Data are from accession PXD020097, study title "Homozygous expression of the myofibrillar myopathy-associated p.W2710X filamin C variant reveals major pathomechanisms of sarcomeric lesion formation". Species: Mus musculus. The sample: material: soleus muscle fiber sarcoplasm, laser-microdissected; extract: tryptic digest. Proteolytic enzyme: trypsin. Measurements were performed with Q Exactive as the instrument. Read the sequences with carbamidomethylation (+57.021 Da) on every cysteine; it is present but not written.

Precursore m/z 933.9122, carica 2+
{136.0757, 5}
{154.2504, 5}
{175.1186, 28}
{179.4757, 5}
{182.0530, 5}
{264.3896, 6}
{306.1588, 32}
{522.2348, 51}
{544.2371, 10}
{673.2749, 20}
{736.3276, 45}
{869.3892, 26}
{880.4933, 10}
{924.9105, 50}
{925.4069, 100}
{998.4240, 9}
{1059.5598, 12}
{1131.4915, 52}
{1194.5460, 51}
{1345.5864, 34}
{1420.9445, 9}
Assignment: EREEEPVFDVDSEMR
Estimated probability: 99%
Modifications: none | Theoretical neutral mass: 1865.8102 Da | Mass error: -0.2 ppm | Intensity explained: 85% | Cleavages seen: 7 of 14 | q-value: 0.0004 | Protein match: Titin (Ttn, A2ASS6) | Position in protein: 27968-27982 | Protein's organism: Mus musculus | Residues whose order the peaks leave open: E1-E4, P6-V7, F8-D9, V10-D11, S12-E13
What each peak is:
ion	m/z
y1	175.1186
y2	306.1588
y4	522.2348
b4	544.2371
b5	673.2749
y6	736.3276
parent-H2O 2+	924.9105
parent-H2O 2+ isotope	925.4069
y8	998.4240
b9	1131.4915
y10	1194.5460
b11	1345.5864